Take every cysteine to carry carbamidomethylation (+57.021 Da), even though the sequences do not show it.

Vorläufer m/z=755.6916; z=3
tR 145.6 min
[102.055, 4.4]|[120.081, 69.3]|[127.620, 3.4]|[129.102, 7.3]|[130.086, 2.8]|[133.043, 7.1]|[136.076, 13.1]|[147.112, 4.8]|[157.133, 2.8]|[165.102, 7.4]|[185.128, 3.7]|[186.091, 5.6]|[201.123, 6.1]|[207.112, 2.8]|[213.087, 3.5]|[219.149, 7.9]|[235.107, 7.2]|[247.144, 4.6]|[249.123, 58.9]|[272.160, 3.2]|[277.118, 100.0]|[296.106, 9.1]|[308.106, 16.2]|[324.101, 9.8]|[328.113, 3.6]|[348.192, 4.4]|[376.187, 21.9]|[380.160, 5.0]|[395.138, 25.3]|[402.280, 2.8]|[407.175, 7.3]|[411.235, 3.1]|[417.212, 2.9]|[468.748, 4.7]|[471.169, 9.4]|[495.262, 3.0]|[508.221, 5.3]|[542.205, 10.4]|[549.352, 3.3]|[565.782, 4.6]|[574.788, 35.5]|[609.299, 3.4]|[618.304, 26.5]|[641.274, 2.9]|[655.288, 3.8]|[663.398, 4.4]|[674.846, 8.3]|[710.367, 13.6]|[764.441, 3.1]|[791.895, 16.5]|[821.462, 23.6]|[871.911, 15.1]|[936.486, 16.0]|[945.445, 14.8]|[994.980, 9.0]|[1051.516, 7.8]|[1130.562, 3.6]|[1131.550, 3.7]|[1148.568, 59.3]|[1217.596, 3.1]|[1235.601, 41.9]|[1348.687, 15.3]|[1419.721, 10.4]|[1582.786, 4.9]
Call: FEVFCYALSPDDGTNFRVK
Chance of being right: 99%
Lower-ranked matches: none found
Formula: C103H149N25O31S; Theoretical neutral mass: 2264.0572 Da; Precursor mass error: -1.9 ppm; Share of listed intensity explained: 96%; Bond coverage: 16 of 18; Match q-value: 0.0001; Protein match: UDP-N-acetylglucosamine--peptide N-acetylglucosaminyltransferase 110 kDa subunit (OGT, O15294); Observed mass: 2264.053 Da; Order not shown by the fragments: F1-E2, R17-V18
Matched peaks: 147.112: y1 | 402.280: y3 | 549.352: y4 | 663.398: y5 | 764.441: y6 | 821.462: y7 | 411.235: y7^2+ | 936.486: y8 | 468.748: y8^2+ | 1051.516: y9 | 1148.568: y10 | 574.788: y10^2+ | 1235.601: y11 | 618.304: y11^2+ | 1348.687: y12 | 674.846: y12^2+ | 1419.721: y13 | 710.367: y13^2+ | 1582.786: y14 | 791.895: y14^2+ | 871.911: y15^2+ | 945.445: y16^2+ | 994.980: y17^2+ | 277.118: b2 | 376.187: b3 | 129.102: y1-H2O | 130.086: y1-NH3 | 1130.562: y10-H2O | 1131.550: y10-NH3 | 565.782: y10-H2O^2+ | 1217.596: y11-H2O | 609.299: y11-H2O^2+ | 249.123: a2 | 348.192: a3 | 157.133: internal AL-CO | 185.128: internal AL | 201.123: internal LS | 207.112: internal YA-CO | 213.087: internal PD | 219.149: internal VF-CO | 235.107: internal YA | 247.144: internal VF | 272.160: internal ALS | 296.106: internal CY-CO | 308.106: internal FC | 324.101: internal CY | 328.113: internal PDD | 395.138: internal CYA | 407.175: internal VFC | 471.169: internal FCY | 508.221: internal CYAL | 542.205: internal FCYA | 102.055: immonium E | 120.081: immonium F | 133.043: immonium C(cam) | 136.076: immonium Y

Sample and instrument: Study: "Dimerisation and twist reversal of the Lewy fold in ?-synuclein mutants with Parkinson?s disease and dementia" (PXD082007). The sample comes from Homo sapiens. Sample details: material: brain; extract: sarkosyl-insoluble fraction; method: label-free LC-MS/MS, Q Exactive Plus. Protease: trypsin. Fragmentation: HCD.